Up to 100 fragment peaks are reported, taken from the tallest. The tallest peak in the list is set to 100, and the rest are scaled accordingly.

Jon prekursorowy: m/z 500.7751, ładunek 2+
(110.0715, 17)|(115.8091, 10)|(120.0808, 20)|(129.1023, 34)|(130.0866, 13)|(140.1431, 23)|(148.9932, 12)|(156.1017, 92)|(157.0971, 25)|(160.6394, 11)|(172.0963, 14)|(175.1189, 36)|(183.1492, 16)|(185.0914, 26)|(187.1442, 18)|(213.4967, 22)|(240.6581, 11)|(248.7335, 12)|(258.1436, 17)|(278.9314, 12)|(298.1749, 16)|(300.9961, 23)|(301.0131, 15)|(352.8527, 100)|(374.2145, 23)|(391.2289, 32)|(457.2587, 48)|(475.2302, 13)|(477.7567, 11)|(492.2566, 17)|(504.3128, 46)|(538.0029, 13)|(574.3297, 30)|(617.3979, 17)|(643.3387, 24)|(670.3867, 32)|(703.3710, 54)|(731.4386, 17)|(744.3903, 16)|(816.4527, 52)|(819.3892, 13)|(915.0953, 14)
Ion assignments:
mz,ion
175.1189,y1
374.2145,y3
574.3297,y4
703.3710,y5
816.4527,y6
457.2587,y7(2+)
185.0914,b2
298.1749,b3
157.0971,a2
492.2566,parent-NH3(2+)
Proposed sequence: SPLEK[Lactyl]AQR (90%)
Chemical formula: C42H73N13O15
Calculated mass: 999.5349 Da
Precursor mass error: +0.7 ppm
Matched intensity: 31%
Backbone bonds with an ion: 6 of 7
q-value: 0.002
Order not fixed by the main ion series: A6-Q7

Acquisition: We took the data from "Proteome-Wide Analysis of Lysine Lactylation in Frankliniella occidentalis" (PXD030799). Species sampled: Frankliniella sp. BIOUG14947-G11. Sample conditions: material: whole insect; extract: anti-lactyllysine immunoaffinity enrichment. Enzyme: trypsin. The fragmentation method was HCD, and the measurements were made on Q Exactive HF.